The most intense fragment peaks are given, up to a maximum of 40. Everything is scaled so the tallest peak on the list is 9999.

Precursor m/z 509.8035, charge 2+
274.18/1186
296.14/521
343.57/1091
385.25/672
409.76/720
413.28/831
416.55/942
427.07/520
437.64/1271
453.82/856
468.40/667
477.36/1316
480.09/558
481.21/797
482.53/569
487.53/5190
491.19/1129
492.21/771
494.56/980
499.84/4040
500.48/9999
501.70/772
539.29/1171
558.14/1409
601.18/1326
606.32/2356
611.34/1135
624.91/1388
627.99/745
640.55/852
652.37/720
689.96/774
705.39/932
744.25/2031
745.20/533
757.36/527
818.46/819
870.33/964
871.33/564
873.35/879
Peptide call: ISLVYAPGAK (90%)
PTMs: none | Calculated monoisotopic mass: 1017.5859 Da | Precursor error: +6.4 ppm | Explained intensity: 31% | Bond coverage: 3 of 9 | Protein's organism: Acidithiobacillus caldus
Interpreted peaks:
274.18/1186 "unassigned"
296.14/521 "b3-H2O"
343.57/1091 "unassigned"
385.25/672 "a4"
409.76/720 "y8^2"
413.28/831 "b4"
416.55/942 "unassigned"
427.07/520 "unassigned"
437.64/1271 "unassigned"
453.82/856 "unassigned"
468.40/667 "unassigned"
477.36/1316 "unassigned"
480.09/558 "unassigned"
481.21/797 "unassigned"
482.53/569 "unassigned"
487.53/5190 "unassigned"
491.19/1129 "unassigned"
492.21/771 "unassigned"
494.56/980 "unassigned"
499.84/4040 "unassigned"
500.48/9999 "precursor-H2O^2"
501.70/772 "unassigned"
539.29/1171 "unassigned"
558.14/1409 "unassigned"
601.18/1326 "unassigned"
606.32/2356 "y6"
611.34/1135 "unassigned"
624.91/1388 "unassigned"
627.99/745 "unassigned"
640.55/852 "unassigned"
652.37/720 "unassigned"
689.96/774 "unassigned"
705.39/932 "y7"
744.25/2031 "unassigned"
745.20/533 "unassigned"
757.36/527 "unassigned"
818.46/819 "y8"
870.33/964 "unassigned"
871.33/564 "unassigned"
873.35/879 "unassigned"

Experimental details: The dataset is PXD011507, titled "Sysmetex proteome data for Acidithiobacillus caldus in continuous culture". The sample was obtained from Acidithiobacillus caldus. Reference proteome of the acidophilic sulfur-oxidising bacterium Acidithiobacillus caldus grown axenically in continuous culture, part of a biomining project studying planktonic and biofilm cells of single and mixed acidophile cultures on chalcopyrite. The sample: strain: DSM 8584; genome: GCF_000175575.2; setting: axenic continuous culture, 38 °C; medium: Mackintosh basal salt medium with 5 mM potassium tetrathionate, pH 2.0. The peptides come from proteins digested with trypsin. The spectra come from LTQ Orbitrap Elite, and fragmentation was by CID. Fragments were measured at unit resolution, so match them within 0.5 m/z.